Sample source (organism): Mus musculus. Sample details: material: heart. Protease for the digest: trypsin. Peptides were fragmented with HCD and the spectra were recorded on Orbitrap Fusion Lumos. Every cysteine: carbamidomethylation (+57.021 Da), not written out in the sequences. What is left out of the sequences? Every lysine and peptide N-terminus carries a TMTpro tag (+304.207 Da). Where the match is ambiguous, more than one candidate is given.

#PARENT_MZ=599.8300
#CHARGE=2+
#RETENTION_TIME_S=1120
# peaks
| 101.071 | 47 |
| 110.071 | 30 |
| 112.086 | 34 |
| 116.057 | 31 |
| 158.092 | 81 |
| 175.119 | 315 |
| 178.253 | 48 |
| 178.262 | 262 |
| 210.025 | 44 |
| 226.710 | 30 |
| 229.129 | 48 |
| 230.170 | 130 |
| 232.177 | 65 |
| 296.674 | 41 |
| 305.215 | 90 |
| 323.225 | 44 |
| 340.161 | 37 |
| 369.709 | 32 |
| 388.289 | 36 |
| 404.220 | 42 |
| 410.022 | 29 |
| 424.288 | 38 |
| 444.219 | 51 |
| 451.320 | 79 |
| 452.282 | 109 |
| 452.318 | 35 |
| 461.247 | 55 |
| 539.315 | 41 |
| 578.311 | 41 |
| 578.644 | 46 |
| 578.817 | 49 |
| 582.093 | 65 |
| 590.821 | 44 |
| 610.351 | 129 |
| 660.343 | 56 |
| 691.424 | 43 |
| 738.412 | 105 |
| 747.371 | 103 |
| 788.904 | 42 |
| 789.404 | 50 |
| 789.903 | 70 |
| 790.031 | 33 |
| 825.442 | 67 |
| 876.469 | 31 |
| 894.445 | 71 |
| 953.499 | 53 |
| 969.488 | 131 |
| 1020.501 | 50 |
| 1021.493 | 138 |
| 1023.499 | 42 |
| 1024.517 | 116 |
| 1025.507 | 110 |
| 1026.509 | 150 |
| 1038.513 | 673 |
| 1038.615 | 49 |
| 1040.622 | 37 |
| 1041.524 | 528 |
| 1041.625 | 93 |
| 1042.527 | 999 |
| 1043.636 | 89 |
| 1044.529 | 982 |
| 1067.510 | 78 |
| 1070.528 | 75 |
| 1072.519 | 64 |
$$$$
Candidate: FSAQSQAR, probability 99%
Calculated monoisotopic mass: 1197.6427 Da
Explained intensity: 20%
Backbone bonds with an ion: 7 of 7
Measured neutral mass: 1197.645 Da
Fragment ions:
175.119 y1
461.247 y4
660.343 y6
747.371 y7
452.282 b1
539.315 b2
610.351 b3
738.412 b4
825.442 b5
953.499 b6
158.092 y1-17
229.129 y2-17
444.219 y4-17
424.288 a1
590.821 p-18^2+
101.071 imm(Q)
112.086 imm(R-17)
305.215 cleaved tag